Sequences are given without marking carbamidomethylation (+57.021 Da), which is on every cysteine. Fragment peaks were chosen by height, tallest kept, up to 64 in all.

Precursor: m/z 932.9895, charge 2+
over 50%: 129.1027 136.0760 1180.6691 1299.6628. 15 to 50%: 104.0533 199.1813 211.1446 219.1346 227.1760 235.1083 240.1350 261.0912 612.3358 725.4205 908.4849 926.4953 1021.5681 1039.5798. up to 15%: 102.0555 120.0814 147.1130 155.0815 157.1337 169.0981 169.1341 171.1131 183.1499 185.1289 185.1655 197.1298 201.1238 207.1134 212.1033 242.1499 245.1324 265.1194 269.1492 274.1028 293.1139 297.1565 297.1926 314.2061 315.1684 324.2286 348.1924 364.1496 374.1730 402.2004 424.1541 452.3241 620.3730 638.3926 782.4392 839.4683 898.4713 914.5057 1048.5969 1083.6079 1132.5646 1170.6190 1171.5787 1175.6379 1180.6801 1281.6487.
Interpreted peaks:
219.1346 y2 +LS
274.1028 b3 +SGE
402.2004 b4 +K
612.3358 b6 +PL
725.4205 b7 +L
782.4392 b8 +G
839.4683 b9 +G
926.4953 b10 +S
1039.5798 b11 +L
1170.6190 b12 +M
1299.6628 b13 +E
201.1238 y2-H2O
314.2061 y3-H2O
908.4849 b10-H2O
1021.5681 b11-H2O
1281.6487 b13-H2O
157.1337 int. AI-CO
171.1131 int. LG
183.1499 int. PL-CO
185.1289 int. AI
199.1813 int. LL-CO
207.1134 int. YA-CO
211.1446 int. PL
227.1760 int. LL
235.1083 int. YA
245.1324 int. LM
261.0912 int. ME
265.1194 int. EY-CO
293.1139 int. EY
297.1565 int. GEK-H2O
315.1684 int. GEK
324.2286 int. PLL
348.1924 int. YAI
364.1496 int. EYA
374.1730 int. LME
424.1541 int. MEY
452.3241 int. KPLL
102.0555 imm E
104.0533 imm M
136.0760 imm Y
Sequences that fit:
1) SGEKPLLGGSLMEYAILS, 0.99
Modified residues: none
Formula: C83H137N19O27S
Theoretical neutral mass: 1863.9652 Da
Error: -0.4 ppm
Cleavages seen: 11 of 17
Source protein: Heterochromatin protein 1-binding protein 3 (HP1BP3, Q5SSJ5)
Taxon: Homo sapiens
Measured neutral mass: 1863.964 Da
Specificity: one end was not made by the enzyme
Residues whose order the peaks leave open: S1-E3, P5-L6, Y14-I16, L17-S18

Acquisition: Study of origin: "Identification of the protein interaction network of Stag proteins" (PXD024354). Organism(s): Homo sapiens. The study maps chromatin-bound STAG1 (SA1) interaction partners in HCT116 cells with and without acute auxin-induced RAD21 (cohesin) degradation. SA1 immunoprecipitations from untreated, auxin-treated, control siRNA and SA1 siRNA cells, plus IgG mock pulldowns, were compared by label-free quantification in three biological replicates. The sample: strain: HCT116 RAD21-mAID-mClover OsTIR1; material: chromatin-bound protein immunoprecipitate. Protein digestion was performed with trypsin. These spectra were measured on Q Exactive. These are deconvoluted peaks, so an ion of higher charge, the precursor included, can appear at its 1+ m/z.